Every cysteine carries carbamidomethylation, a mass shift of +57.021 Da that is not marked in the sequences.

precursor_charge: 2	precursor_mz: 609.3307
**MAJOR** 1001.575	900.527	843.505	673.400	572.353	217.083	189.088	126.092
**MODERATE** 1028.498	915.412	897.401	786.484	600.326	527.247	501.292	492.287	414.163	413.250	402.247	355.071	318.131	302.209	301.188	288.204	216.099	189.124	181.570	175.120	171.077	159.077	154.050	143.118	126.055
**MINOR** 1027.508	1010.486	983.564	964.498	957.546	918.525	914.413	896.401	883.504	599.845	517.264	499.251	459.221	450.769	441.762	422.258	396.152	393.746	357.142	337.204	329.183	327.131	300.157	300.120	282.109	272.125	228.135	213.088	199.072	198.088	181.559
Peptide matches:
- SETGGLTK(+42.01)NLR, high, 99%
Chemical formula: C50H88N16O19
Theoretical neutral mass: 1216.6412 Da
Matched intensity: 81%
Cleavages seen: 9 of 10
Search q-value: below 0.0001
From protein: Uncharacterized protein YOL098C (YOL098C, Q12496)
Annotated peaks:
- 175.120: y1+
- 288.204: y2+
- 402.247: y3+
- 572.353: y4+
- 673.400: y5+
- 337.204: y5++
- 786.484: y6+
- 393.746: y6++
- 843.505: y7+
- 422.258: y7++
- 900.527: y8+
- 450.769: y8++
- 1001.575: y9+
- 501.292: y9++
- 217.083: b2+
- 318.131: b3+
- 413.250: y7-H2O++
- 883.504: y8-NH3+
- 441.762: y8-H2O++
- 983.564: y9-H2O+
- 492.287: y9-H2O++
- 199.072: b2-H2O+
- 300.120: b3-H2O+
- 357.142: b4-H2O+
- 414.163: b5-H2O+
- 527.247: b6-H2O+
- 189.088: a2+
- 600.326: parent-H2O++
- 159.077: internal-TG
- 198.088: internal-TGG-H2O
- 216.099: internal-TGG
- 228.135: internal-NL
- 329.183: internal-TGGL
- 126.092: imm K(ac)-NH3
- 143.118: imm K(ac)

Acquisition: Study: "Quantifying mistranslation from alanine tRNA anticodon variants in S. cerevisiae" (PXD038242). Taxon: Saccharomyces cerevisiae. Conditions of this sample: material: cells; medium: medium lacking leucine and uracil. The digesting enzyme was trypsin. Fragmentation by HCD; spectra measured on Orbitrap Eclipse.